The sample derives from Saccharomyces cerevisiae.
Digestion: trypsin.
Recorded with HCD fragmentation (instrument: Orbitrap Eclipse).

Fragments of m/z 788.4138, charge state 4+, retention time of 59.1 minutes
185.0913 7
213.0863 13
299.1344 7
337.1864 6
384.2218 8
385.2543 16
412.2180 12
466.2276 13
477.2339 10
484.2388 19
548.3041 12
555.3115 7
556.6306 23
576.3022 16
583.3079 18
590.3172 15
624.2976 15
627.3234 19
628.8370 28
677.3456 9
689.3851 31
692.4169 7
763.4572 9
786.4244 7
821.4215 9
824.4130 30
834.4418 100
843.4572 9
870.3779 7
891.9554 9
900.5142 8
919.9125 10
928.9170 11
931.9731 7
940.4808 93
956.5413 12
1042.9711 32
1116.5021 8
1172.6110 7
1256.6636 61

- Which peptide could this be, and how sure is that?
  {"VAYELLPGLSEVPDPSNIPQMHAGHIPLR": 0.99}

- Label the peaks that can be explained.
  - y15²⁺, 834.44
- y17²⁺, 940.48
- y11, 1256.66
- b6, 689.39
- y11²⁺, 628.84
- y15³⁺, 556.63
- int PGLSE, 484.24
- y17³⁺, 627.32
- int PGLSEV, 583.31
- b5, 576.30
- y3, 385.25
- int PDPSNI, 624.30
- int PD, 213.09
- a5, 548.30
- int PSNI, 412.22
- b9, 956.54
- int AYEL, 477.23
- y23³⁺, 821.42
- y16²⁺, 891.96
- y7, 763.46
- b8, 843.46
- y8, 900.51
- int PSN, 299.13
- b11, 1172.61
- y6, 692.42
- int PS, 185.09
- y17-NH3²⁺, 931.97

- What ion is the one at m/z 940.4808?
  The peak at m/z 940.4808 is y17²⁺: the last 17 residues (PDPSNIPQMHAGHIPLR), charge 2+.

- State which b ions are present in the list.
  b5, b6, b8, b9 and b11.

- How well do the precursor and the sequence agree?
  We calculate m/z 788.4156, so the error is -2.2 ppm.